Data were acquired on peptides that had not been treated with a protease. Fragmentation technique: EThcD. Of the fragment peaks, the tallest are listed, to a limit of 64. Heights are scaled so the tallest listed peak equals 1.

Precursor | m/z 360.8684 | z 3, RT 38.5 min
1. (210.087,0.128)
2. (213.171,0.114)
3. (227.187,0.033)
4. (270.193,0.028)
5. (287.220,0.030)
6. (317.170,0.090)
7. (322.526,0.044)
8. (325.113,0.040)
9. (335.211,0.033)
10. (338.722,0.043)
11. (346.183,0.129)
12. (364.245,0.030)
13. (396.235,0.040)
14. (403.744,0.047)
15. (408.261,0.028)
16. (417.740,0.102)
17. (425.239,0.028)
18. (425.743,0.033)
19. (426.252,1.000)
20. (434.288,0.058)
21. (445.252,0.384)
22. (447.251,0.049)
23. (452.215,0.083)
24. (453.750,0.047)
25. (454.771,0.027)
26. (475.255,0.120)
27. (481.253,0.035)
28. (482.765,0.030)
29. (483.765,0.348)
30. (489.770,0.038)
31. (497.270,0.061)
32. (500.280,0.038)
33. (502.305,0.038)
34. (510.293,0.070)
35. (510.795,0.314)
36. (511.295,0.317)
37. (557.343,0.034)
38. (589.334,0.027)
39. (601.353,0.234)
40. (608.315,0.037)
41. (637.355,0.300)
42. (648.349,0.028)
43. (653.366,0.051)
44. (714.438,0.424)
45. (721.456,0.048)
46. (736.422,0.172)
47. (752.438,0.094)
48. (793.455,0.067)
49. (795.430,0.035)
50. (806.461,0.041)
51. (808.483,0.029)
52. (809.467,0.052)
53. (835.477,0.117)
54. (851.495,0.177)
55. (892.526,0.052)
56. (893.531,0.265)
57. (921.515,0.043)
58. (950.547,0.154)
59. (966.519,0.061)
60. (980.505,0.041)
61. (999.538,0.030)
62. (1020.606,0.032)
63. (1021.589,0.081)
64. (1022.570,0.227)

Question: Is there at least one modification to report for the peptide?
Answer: None.

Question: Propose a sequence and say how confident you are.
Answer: {"DGRVRIHDL": "near certain"}

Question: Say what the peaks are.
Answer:
497.270 y(4)+
752.438 y(6)+
454.771 y(7)++
322.526 y(8)+++
481.253 z(4)+
637.355 z(5)+
736.422 z(6)+
892.526 z(7)+
417.740 b(7)++
475.255 b(8)++
346.183 c(3)+
445.252 c(4)+
601.353 c(5)+
714.438 c(6)+
851.495 c(7)+
426.252 c(7)++
966.519 c(8)+
483.765 c(8)++
893.531 z(7)+H+
950.547 z(8)+H+
270.193 internal RI